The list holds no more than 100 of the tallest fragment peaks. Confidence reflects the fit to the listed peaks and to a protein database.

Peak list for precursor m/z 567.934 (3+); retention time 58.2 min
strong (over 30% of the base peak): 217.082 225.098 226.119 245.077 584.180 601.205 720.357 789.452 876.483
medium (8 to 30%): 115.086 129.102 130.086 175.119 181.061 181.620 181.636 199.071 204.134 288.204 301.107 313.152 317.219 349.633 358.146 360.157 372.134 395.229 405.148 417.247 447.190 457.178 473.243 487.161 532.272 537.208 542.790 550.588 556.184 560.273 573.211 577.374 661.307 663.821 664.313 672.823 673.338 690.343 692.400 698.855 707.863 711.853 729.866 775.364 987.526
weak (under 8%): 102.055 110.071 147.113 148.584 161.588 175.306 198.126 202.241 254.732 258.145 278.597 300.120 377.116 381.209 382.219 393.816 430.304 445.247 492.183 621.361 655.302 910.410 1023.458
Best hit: SHM[Oxidation]DNPQSPDFLLGK
Confidence: 0.99
Theoretical neutral mass: 1700.7828 Da
Cleavages seen: 13 of 14
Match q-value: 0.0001
Measured neutral mass: 1700.780 Da
Termini: one end was not made by the enzyme
Stretches of unproven order: S1-H2
Interpreted peaks: b5 = 601.21, y7 = 789.45, y8 = 876.48, internal PQ = 226.12, b2 = 225.10, b5-NH3 = 584.18, b6++ = 349.63, y7++ = 395.23, internal PDFL = 473.24, y2 = 204.13, y6 = 692.40, y5 = 577.37, y3 = 317.22, internal PDF = 360.16, b5-CH4SO = 537.21, b4 = 487.16, b3 = 372.13, y10-NH3++ = 542.79, y1-H2O = 129.10, b7-NH3++ = 405.15, a5 = 573.21, internal PQS = 313.15, b5++ = 301.11, internal SPDF = 447.19, b8++ = 457.18, y1-NH3 = 130.09, internal SPD = 300.12, internal M[Oxidation]DN = 377.12, y4 = 430.30, y1 = 147.11, immonium H = 110.07, internal PQ-CO = 198.13

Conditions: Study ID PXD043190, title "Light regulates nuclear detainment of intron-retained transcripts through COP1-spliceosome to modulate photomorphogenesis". Taxon: Arabidopsis thaliana. Proteins were proteolysed with trypsin. Peptides were fragmented with HCD and the spectra were recorded on Orbitrap Fusion.